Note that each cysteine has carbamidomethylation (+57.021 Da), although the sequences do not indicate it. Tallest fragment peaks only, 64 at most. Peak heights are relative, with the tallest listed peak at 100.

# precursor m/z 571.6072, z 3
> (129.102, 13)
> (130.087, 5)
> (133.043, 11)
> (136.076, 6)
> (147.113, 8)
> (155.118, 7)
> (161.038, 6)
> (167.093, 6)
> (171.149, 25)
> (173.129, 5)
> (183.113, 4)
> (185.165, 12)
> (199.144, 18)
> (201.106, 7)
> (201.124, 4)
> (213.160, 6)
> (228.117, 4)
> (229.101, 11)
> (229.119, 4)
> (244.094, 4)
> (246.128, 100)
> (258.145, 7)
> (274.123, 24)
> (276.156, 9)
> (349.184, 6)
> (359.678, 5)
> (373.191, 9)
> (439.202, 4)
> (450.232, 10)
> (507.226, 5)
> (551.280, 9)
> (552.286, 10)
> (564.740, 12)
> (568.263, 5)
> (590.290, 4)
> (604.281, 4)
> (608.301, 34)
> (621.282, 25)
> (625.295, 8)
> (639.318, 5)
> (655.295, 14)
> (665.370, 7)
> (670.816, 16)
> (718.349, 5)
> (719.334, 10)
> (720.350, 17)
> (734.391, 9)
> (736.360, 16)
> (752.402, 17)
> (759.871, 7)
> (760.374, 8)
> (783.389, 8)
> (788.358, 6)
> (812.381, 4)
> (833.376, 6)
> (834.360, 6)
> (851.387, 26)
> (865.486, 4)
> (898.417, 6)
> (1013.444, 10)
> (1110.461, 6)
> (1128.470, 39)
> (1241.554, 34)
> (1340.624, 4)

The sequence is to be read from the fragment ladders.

The precursor's neutral mass is 1711.800 Da, given m/z 571.6072 and charge 3+.

y ladder, starting at 19.018 for water plus a proton, read from the C-terminus:
y1 147.113: +128.095 = K
y2 276.156: +129.043 = E
y4 568.263: +292.107 = a gap (could be E + Y, in either order)
y5 655.295: +87.032 = S
y6 783.389: +128.094 = K
y7 898.417: +115.028 = D
y8 1013.444: +115.027 = D
y9 1128.470: +115.026 = D
y10 1241.554: +113.084 = L/I
y11 1340.624: +99.070 = V
Difference between MH+ and the last y ion: 372.18 = residues not identified by this step

We read the b series from the N-terminus, starting from a proton (1.007):
b2 274.123: +273.116 = a gap (could be C(+57.02) + L/I, or S + W, in either order)
b3 373.191: +99.068 = V

These steps get as far as {273.116}VVLDDDKS{292.107}EK, leaving the gaps open. Leu and Ile weigh the same, so both are written L.

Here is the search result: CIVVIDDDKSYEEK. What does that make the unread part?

The gap of 273.116 is C(+57.02)I, calculated 273.115.
The gap of 292.107 is YE, calculated 292.106.
The peptide's calculated mass is 1711.797 Da.

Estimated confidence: secure
Annotation:
246.128	a2
1128.470	y9
1241.554	y10
621.282	y10++
171.149	int VV-CO
274.123	b2
199.144	int VV
720.350	y12++
670.816	y11++
655.295	y5
129.102	y1-H2O
185.165	int IV-CO
564.740	y9++
133.043	a1
719.334	b12++
1013.444	y8
276.156	y2
373.191	b3
783.389	y6
147.113	y1
258.145	y2-H2O
898.417	y7
213.160	int IV
136.076	Imm-Y
1110.461	y9-H2O
568.263	y4
130.087	y1-NH3
507.226	y8++
229.119	int ID
201.124	int ID-CO
1340.624	y11